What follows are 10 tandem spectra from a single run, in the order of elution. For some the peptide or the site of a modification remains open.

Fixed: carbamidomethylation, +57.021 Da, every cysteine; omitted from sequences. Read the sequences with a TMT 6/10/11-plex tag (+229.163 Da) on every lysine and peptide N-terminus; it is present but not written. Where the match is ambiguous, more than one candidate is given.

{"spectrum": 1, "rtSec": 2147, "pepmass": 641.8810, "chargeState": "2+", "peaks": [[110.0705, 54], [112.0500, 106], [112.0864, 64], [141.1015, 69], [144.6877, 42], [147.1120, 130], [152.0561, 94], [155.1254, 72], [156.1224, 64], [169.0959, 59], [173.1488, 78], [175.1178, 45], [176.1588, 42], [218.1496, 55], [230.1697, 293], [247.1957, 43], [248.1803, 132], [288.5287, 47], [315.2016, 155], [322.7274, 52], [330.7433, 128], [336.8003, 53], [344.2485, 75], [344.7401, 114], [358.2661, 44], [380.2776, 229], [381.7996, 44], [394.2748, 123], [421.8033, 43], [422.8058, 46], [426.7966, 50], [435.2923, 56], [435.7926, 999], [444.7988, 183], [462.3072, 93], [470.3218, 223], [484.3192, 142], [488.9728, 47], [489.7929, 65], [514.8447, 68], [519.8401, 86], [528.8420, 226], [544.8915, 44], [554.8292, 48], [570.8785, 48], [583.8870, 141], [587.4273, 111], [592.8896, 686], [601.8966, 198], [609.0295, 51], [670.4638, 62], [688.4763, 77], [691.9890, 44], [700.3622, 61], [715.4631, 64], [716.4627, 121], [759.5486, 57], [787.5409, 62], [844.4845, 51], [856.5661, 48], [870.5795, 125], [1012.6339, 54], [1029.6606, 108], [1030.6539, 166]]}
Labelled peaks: -
Peptide: unassigned

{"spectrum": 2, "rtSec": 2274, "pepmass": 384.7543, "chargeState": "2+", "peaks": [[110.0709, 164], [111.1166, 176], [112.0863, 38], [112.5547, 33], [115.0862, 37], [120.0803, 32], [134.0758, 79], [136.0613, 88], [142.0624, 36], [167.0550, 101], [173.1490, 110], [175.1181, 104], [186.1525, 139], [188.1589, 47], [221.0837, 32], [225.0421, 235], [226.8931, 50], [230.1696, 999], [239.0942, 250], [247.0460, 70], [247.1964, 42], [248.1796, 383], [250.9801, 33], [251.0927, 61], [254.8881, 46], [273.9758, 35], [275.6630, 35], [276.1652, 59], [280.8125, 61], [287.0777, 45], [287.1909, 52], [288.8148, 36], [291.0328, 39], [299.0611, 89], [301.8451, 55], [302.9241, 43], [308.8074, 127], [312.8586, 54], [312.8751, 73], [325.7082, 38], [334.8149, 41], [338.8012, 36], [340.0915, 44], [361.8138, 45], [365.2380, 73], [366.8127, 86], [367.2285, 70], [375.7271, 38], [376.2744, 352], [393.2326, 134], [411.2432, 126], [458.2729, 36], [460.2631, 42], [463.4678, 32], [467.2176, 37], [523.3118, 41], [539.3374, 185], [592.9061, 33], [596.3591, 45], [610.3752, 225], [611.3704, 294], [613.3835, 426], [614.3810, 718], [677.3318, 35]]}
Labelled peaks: -
Peptide: no reliable match

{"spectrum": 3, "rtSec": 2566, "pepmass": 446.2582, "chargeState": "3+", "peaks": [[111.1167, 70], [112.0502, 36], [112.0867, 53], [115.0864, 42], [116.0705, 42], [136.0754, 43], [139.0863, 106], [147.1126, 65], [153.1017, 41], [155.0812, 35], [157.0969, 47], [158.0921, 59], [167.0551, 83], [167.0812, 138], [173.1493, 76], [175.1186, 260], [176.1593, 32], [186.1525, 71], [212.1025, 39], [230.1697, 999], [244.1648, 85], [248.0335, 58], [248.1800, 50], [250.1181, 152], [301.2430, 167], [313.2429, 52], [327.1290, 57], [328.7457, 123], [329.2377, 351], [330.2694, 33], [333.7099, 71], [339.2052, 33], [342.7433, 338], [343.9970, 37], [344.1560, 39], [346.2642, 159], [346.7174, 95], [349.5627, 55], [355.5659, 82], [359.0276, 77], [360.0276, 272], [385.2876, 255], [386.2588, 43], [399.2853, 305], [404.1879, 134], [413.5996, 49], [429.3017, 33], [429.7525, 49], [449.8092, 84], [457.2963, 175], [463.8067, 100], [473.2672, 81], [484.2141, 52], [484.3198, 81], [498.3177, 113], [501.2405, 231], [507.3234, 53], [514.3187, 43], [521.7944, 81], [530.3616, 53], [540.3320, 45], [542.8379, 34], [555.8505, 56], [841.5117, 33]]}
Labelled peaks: -
Peptide: unassigned

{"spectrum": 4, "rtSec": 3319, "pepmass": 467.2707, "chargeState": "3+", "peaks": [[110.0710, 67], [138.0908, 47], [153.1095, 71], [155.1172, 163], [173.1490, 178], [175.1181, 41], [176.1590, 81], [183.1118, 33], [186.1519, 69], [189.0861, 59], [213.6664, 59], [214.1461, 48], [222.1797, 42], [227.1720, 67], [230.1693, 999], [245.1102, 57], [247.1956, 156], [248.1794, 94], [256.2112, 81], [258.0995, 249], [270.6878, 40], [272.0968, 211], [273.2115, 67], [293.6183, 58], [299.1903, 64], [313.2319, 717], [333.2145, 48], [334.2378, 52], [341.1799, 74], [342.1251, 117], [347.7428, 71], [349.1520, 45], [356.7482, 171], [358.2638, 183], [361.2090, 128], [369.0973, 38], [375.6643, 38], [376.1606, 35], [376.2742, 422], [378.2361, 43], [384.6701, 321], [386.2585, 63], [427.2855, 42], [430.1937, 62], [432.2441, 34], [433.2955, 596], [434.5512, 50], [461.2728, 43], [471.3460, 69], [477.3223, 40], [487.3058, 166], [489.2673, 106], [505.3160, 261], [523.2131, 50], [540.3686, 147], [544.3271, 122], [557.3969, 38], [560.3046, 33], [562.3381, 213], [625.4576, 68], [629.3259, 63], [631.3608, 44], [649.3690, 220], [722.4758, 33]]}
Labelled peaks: -
Peptide: none found

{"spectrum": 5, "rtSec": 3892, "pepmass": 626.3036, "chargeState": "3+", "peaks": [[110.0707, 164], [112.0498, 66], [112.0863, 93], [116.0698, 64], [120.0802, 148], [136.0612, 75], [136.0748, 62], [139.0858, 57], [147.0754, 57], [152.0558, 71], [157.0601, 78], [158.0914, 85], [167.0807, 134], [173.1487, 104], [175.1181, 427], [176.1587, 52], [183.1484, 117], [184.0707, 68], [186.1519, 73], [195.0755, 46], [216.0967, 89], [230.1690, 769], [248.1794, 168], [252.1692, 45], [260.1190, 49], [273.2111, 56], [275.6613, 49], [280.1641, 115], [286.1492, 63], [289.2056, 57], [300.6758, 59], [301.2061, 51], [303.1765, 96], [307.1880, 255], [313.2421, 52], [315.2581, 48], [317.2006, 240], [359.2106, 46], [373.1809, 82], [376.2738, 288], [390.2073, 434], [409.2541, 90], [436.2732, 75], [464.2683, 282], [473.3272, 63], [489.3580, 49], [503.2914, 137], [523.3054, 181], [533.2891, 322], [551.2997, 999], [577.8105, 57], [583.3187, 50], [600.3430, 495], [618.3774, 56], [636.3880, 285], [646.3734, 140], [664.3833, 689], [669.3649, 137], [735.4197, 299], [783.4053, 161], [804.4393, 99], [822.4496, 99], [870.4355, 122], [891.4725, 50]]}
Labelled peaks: y1 (175.1181), y2 (303.1765), y3 (390.2073), y4 (503.2914), y5 (600.3430), y5 2+ (300.6758), b1 (317.2006), b2 (464.2683), b3 (551.2997), b4 (664.3833), b5 (735.4197), b6 (822.4496), y1-NH3 (158.0914), y2-NH3 (286.1492), y3-NH3 (373.1809), y5-NH3 (583.3187), y6-H3PO4 (669.3649), y7-H3PO4 (783.4053), y8-H3PO4 (870.4355), b3-H2O (533.2891), b4-H2O (646.3734), b6-H2O (804.4393), b7-H2O (891.4725), a1 (289.2056), a2 (436.2732), a3 (523.3054), a4 (636.3880), int. SQ (216.0967), immonium R-NH3 (112.0863), immonium F (120.0802), whole tag (230.1690)
Peptide: SFSLASSSNS[+79.9663]PISQR
Conf.: firm, 99%
Other candidates: none
Monoisotopic mass: 1875.8931 Da
Source protein: Oxysterol-binding protein-related protein 11 (OSBPL11, Q9BXB4)

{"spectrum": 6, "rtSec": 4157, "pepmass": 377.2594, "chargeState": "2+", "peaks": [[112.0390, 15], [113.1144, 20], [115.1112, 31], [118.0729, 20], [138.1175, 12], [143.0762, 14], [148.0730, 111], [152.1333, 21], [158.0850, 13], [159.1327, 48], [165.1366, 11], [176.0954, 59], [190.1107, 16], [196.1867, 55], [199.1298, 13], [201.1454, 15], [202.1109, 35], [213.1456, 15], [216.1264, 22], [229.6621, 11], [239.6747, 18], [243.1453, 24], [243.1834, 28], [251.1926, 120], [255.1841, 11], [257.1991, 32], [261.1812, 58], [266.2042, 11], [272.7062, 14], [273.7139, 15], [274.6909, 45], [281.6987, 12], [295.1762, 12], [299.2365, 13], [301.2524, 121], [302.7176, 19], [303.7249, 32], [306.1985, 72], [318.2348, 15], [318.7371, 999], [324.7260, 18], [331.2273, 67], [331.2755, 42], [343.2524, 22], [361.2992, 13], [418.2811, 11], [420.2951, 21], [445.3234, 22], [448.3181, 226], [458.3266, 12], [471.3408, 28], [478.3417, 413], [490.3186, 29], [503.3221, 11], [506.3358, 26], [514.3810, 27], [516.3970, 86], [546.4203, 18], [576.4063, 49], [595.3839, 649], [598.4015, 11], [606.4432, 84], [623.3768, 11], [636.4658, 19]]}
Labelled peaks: -
Peptide: no confident match

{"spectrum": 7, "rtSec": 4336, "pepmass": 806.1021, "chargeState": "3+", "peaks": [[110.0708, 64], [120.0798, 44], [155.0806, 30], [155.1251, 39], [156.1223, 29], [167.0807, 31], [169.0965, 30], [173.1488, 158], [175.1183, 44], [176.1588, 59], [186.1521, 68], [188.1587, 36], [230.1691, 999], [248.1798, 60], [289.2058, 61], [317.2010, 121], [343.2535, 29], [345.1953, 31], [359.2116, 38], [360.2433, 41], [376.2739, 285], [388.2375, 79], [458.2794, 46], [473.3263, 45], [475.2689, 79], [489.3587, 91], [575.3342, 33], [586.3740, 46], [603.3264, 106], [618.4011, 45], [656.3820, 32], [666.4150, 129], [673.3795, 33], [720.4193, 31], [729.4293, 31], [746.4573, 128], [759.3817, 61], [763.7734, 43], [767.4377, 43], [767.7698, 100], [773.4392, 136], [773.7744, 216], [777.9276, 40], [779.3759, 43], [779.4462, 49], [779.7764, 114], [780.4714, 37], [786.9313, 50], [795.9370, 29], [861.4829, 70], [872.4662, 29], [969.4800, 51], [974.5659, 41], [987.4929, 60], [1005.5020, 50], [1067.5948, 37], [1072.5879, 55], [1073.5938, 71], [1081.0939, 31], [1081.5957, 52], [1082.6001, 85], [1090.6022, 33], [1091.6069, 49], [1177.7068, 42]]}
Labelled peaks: y1 (376.2739), y2 (489.3587), y3 (618.4011), y4 (746.4573), y5 (861.4829), y6 (974.5659), y7 2+ (666.4150), y9 2+ (780.4714), b1 (317.2010), b2 (388.2375), b3 (475.2689), b4 (603.3264), y4-NH3 (729.4293), b6-H3PO4 (759.3817), b7-H3PO4 (872.4662), b8-H3PO4 (987.4929), b11-H3PO4 2+ (786.9313), a1 (289.2058), a2 (360.2433), a4 (575.3342), parent-H3PO4 3+ (773.4392), int. LDK (586.3740), whole tag (230.1691), parent-H3PO4 3+ isotope (773.7744)
Peptide: SASQSS[+79.9663]LDKLDQELK
Conf.: tentative, 50%
Other candidates: SASQS[+79.9663]SLDKLDQELK [tentative, 45%]
These differ only in where the modification sits.
Source protein: C-Jun-amino-terminal kinase-interacting protein 4 (SPAG9, O60271)

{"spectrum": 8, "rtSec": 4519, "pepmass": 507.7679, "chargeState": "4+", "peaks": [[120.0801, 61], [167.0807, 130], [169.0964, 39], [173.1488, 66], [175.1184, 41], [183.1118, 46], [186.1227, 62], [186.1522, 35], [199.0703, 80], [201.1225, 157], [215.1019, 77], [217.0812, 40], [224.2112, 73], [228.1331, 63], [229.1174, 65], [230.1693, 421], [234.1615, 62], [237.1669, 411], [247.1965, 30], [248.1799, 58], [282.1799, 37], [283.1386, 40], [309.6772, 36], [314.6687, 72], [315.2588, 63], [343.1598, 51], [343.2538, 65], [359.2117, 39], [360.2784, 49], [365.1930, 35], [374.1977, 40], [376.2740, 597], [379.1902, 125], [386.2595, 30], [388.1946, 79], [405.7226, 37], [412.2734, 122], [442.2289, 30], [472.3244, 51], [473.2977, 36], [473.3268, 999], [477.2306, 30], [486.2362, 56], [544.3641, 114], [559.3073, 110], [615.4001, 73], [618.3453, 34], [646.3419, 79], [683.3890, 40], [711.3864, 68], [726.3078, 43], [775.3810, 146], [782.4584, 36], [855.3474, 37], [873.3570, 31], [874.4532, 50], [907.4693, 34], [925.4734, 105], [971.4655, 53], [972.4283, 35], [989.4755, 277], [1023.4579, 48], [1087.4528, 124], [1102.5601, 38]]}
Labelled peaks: y1 (376.2740), y2 (473.3268), y2 2+ (237.1669), y3 (544.3641), y4 (615.4001), b1 (343.2538), b5 (873.3570), b6 (972.4283), b7 (1087.4528), b2-H3PO4 (412.2734), b3-H3PO4 (559.3073), b4-H3PO4 (646.3419), b4-H2O (726.3078), b5-H3PO4 (775.3810), b5-H2O (855.3474), b6-H3PO4 (874.4532), b7-H3PO4 (989.4755), b7-CH4SO (1023.4579), b8-H3PO4 (1102.5601), a1 (315.2588), int. AP (169.0964), int. SE-H2O (199.0703), int. EV-CO (201.1225), int. VD (215.1019), int. SE (217.0812), int. LN (228.1331), int. EV (229.1174), int. DLN (343.1598), int. VDLN (442.2289), whole tag (230.1693)
Peptide: IS[+79.9663]M[+15.9949]SEVDLNVAAPK
Conf.: firm, 98%
Other candidates: none
Monoisotopic mass: 2027.0416 Da
Source protein: Neuroblast differentiation-associated protein AHNAK (AHNAK, Q09666)

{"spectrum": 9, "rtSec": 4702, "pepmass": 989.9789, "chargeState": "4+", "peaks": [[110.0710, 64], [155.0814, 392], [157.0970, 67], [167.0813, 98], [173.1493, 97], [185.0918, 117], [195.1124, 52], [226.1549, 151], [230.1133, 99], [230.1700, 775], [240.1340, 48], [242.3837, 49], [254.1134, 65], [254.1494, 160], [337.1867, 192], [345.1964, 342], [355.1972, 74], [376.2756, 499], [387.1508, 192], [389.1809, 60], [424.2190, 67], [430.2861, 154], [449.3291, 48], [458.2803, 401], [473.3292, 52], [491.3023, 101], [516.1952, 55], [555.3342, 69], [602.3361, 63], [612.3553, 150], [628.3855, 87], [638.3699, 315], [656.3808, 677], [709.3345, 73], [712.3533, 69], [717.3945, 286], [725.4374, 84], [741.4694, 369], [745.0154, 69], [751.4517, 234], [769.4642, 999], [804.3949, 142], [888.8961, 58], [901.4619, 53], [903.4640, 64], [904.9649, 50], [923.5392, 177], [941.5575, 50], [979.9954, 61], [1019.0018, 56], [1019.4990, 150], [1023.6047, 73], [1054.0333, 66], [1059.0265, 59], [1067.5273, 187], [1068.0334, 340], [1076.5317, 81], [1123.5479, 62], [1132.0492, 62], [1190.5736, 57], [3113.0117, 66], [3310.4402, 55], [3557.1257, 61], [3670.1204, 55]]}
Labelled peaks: y1 (376.2756), y2 (491.3023), y4 (717.3945), b1 (345.1964), b2 (458.2803), b3 (555.3342), b4 (656.3808), b5 (769.4642), b7 (923.5392), y3-H2O (602.3361), y14-H3PO4 2+ (904.9649), y16-H3PO4 2+ (1019.0018), y17-H3PO4 2+ (1067.5273), y18-H3PO4 2+ (1132.0492), b4-H2O (638.3699), b5-H2O (751.4517), a2 (430.2861), a4 (628.3855), a5 (741.4694), int. PG (155.0814), int. GV (157.0970), int. SP-H2O (167.0813), int. SP (185.0918), int. PP (195.1124), int. PGV (254.1494), int. PGVT (355.1972), int. PSSD (387.1508), int. PSSDE (516.1952), immonium H (110.0710), whole tag (230.1700), y17-H3PO4 2+ isotope (1068.0334)
Peptide: DLPTIPGVTSPSSDEPPMEASQSHLRNS[+79.9663]PEDK
Conf.: tentative, 60%
Other candidates: DLPTIPGVTSPSSDEPPMEASQS[+79.9663]HLRNSPEDK [speculative, 15%]; DLPTIPGVTSPSSDEPPMEAS[+79.9663]QSHLRNSPEDK [speculative, 10%]
These differ only in where the modification sits.
Source protein: Eukaryotic translation initiation factor 4E-binding protein 1 (EIF4EBP1, Q13541)

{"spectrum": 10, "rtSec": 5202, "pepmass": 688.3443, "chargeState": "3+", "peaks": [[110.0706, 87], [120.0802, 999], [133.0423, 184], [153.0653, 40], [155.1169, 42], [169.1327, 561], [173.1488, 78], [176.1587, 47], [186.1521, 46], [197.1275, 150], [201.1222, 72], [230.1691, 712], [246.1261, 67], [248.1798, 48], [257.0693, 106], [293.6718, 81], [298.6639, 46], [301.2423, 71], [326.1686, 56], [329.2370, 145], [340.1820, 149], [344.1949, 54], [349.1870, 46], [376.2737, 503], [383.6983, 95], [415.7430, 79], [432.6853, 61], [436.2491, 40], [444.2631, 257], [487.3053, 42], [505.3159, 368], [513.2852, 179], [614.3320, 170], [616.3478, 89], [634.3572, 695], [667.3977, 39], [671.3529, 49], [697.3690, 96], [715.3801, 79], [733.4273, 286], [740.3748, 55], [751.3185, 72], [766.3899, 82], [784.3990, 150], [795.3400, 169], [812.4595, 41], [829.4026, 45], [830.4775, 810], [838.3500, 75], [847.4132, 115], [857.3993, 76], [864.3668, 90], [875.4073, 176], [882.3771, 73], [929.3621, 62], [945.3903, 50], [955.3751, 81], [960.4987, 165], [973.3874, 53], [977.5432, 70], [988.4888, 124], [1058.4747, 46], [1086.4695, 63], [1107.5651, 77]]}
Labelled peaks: y1 (376.2737), y2 (505.3159), y3 (634.3572), y4 (733.4273), y5 (830.4775), y5 2+ (415.7430), y6 (977.5432), b1 (329.2370), b2 (444.2631), b6 (973.3874), b7 (1086.4695), y2-H2O (487.3053), y3-H2O (616.3478), b3-H3PO4 (513.2852), b4-H3PO4 (614.3320), b5-H3PO4 (715.3801), b5-H2O (795.3400), b6-H3PO4 (875.4073), b6-H2O (955.3751), b7-H3PO4 (988.4888), a1 (301.2423), a6 (945.3903), a7 (1058.4747), int. PV-CO (169.1327), int. PV (197.1275), int. PVE (326.1686), int. FPV (344.1949), immonium F (120.0802), immonium C(cam) (133.0423), whole tag (230.1691)
Peptide: VDS[+79.9663]TTCLFPVEEK
Conf.: good, 90%
Other candidates: VDST[+79.9663]TCLFPVEEK [speculative, 5%]
These differ only in where the modification sits.
Monoisotopic mass: 2062.0100 Da
Source protein: Glutamine--fructose-6-phosphate aminotransferase [isomerizing] 1 (GFPT1, Q06210)

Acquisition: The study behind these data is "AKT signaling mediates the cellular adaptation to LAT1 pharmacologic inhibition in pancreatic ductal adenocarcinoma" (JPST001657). Species of origin: Homo sapiens. Digested with trypsin. Tandem mass spectra were obtained on Q Exactive.